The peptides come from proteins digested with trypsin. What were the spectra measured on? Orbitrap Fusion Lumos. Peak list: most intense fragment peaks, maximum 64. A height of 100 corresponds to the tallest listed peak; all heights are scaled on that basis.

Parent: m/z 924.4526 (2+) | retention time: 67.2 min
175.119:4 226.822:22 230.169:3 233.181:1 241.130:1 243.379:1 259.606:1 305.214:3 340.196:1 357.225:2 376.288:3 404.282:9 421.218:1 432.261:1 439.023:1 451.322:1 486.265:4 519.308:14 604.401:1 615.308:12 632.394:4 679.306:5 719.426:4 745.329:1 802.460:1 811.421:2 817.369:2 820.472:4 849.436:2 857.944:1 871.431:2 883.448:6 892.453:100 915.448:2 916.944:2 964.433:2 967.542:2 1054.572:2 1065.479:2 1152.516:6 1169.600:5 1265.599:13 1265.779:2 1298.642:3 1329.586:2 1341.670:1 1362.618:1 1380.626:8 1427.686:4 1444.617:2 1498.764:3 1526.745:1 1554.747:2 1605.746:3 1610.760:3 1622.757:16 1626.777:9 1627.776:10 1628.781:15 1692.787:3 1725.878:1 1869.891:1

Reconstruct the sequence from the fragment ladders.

Since the precursor at m/z 924.4526 has charge 2+, its neutral mass is 1846.891 Da.

The y series is read from the C-terminus and starts from water plus a proton (19.018):
y1 175.119: +156.101 = R
y3 421.218: +246.099 = possibly M(+15.99) + V (order not shown)
y5 679.306: +258.088 = possibly E + E
y? 1329.586: +650.280 = residues left unassigned
y? 1444.617: +115.031 = D
Subtracting the last y ion from MH+: 403.28 = V with the terminal +304.21

b series, reading in from the N-terminus, initial value a proton (1.007):
b1 404.282: +403.275 = V with the terminal +304.21
b2 519.308: +115.026 = D
b3 632.394: +113.086 = L/I
b4 719.426: +87.032 = S
b5 820.472: +101.046 = T
b6 967.542: +147.070 = F
b7 1054.572: +87.030 = S
b8 1169.600: +115.028 = D
b9 1298.642: +129.042 = E
b10 1427.686: +129.044 = E
b11 1526.745: +99.059 = V
From the end of the b ladder to the whole peptide (MH+, less water): 303.14 = possibly M(+15.99) + R (order not shown)

b 1526.745 plus y 175.119 differs from the neutral mass plus two protons by 147.04 = M(+15.99)

The peptide [TMTpro]-VDLSTFSDEEVM[Oxidation]R is the match, with a theoretical mass of 1846.894 Da. These steps cannot tell L from I.

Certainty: 99%
Matched peaks: 175.12 -> y1, 421.22 -> y3, 679.31 -> y5, 1329.59 -> y11, 1444.62 -> y12, 404.28 -> b1, 519.31 -> b2, 632.39 -> b3, 719.43 -> b4, 820.47 -> b5, 967.54 -> b6, 1054.57 -> b7, 1169.60 -> b8, 1298.64 -> b9, 1427.69 -> b10, 1526.75 -> b11, 357.23 -> y3-64, 486.27 -> y4-64, 615.31 -> y5-64, 817.37 -> y7-64, 964.43 -> y8-64, 1065.48 -> y9-64, 1152.52 -> y10-64, 1265.60 -> y11-64, 1380.63 -> y12-64, 802.46 -> b5-18, 376.29 -> a1, 604.40 -> a3, 1498.76 -> a11, 892.45 -> p-64^2+, 915.45 -> p-18^2+, 305.21 -> intact tag